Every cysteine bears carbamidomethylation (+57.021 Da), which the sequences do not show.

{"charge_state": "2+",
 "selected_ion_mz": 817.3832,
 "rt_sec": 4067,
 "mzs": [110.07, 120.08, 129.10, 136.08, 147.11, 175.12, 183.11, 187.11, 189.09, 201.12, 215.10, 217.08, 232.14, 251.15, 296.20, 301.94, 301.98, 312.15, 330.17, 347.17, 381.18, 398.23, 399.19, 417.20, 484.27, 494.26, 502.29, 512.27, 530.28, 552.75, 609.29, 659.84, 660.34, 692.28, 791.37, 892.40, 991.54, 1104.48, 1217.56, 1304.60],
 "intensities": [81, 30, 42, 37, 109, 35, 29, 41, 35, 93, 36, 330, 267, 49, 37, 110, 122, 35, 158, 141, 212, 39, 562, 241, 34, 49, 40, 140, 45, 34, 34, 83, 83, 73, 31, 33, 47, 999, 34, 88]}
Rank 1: SEISLPDTVETDN(deam)GR [0.99]
Mods: deamidation on N13
Elemental formula: C66H108N18O30
Precursor mass error: +2.4 ppm
Share of listed intensity explained: 73%
Cleavages seen: 9 of 14
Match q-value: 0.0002
Order not shown by the fragments: S1-E2, P6-D7, T8-V9, E10-D12
Fragment ions:
175.12 → y(1)
232.14 → y(2)
347.17 → y(3)
692.28 → y(6)
892.40 → y(8)
1104.48 → y(10)
552.75 → y(10)^2
1217.56 → y(11)
609.29 → y(11)^2
1304.60 → y(12)
217.08 → b(2)
330.17 → b(3)
417.20 → b(4)
530.28 → b(5)
312.15 → b(3)-18
399.19 → b(4)-18
512.27 → b(5)-18
189.09 → a(2)
502.29 → a(5)
183.11 → internal IS-18
201.12 → internal IS

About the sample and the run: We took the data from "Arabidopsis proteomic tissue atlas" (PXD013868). Species sampled: Arabidopsis thaliana. The proteins underwent trypsin digestion. Fragmentation by HCD; spectra measured on Q Exactive HF.